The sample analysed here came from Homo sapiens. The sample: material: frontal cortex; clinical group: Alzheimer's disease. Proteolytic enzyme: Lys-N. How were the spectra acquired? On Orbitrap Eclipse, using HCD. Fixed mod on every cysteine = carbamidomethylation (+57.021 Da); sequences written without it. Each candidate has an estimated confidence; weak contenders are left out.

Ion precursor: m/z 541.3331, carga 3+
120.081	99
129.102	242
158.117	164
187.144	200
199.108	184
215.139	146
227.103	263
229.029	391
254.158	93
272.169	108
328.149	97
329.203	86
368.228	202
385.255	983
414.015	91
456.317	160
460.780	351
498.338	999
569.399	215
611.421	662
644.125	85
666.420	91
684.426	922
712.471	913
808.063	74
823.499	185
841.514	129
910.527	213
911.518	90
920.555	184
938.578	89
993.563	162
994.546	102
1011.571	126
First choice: KLTLIDPETLLPRL
Assignment confidence: almost certain, 99%
PTMs: none; Error: -2.4 ppm; Matched intensity: 82%; Order taken from the database: K1-L4, P12-L14
Ion assignments: 498.338 y4, 385.255 y3, 684.426 b6, 712.471 y6, 611.421 y5, 460.780 y8-H2O 2+, 227.103 internal-PE, 569.399 b5, 910.527 b8, 368.228 y3-NH3, 187.144 internal-LT-CO, 823.499 y7-H2O, 199.108 internal-PE-CO, 920.555 y8-H2O, 993.563 b9-H2O, 456.317 b4, 215.139 internal-LT, 841.514 y7, 1011.571 b9, 994.546 b9-NH3, 328.149 internal-PET, 666.420 b6-H2O